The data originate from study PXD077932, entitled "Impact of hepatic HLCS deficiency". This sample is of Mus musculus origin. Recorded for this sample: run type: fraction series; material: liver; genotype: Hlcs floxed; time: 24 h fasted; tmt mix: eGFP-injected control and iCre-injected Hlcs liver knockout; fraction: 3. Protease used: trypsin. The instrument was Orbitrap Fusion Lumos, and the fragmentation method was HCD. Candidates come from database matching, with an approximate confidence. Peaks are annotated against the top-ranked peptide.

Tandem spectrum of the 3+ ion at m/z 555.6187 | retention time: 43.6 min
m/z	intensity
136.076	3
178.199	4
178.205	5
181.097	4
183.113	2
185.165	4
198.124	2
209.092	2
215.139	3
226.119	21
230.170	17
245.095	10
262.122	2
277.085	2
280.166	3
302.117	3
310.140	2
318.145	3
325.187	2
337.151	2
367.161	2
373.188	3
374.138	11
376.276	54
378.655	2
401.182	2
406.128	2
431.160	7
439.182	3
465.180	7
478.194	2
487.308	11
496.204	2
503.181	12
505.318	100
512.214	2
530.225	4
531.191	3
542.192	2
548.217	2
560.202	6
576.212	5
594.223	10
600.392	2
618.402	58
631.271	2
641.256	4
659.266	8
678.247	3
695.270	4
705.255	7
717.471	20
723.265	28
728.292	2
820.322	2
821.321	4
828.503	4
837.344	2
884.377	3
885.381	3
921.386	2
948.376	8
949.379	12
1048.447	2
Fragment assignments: 376.276 y1, 505.318 y2, 618.402 y3, 717.471 y4, 318.145 b3, 465.180 b4, 594.223 b5, 723.265 b6, 820.322 b7, 948.376 b8, 487.308 y2-H2O, 600.392 y3-H2O, 828.503 y5-NH3, 401.182 b4-CH4SO, 530.225 b5-CH4SO, 576.212 b5-H2O, 659.266 b6-CH4SO, 705.255 b6-H2O, 884.377 b8-CH4SO, 695.270 a6, 198.124 int PQ-CO, 226.119 int PQ, 245.095 int PM[+15.9949], 277.085 int M[+15.9949]E, 302.117 int GPM[+15.9949], 325.187 int PQV, 374.138 int PM[+15.9949]E, 406.128 int M[+15.9949]EE, 431.160 int GPM[+15.9949]E, 503.181 int PM[+15.9949]EE, 728.292 int PM[+15.9949]EEPQ, 136.076 Imm-Y, 230.170 tag ion, 885.381 b8-CH4SO 13C
Peptide candidates: {"YGPM[+15.9949]EEPQVIEK[+229.1629]": "very strong"}
Elemental formula: C71[13C]4H118N15[15N]O24S | Explained intensity: 83% | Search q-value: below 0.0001 | Source protein: Phospholipid hydroperoxide glutathione peroxidase GPX4 (Gpx4, O70325) | Location: 180-191 | Protein's organism: Mus musculus | Measured neutral mass: 1663.834 Da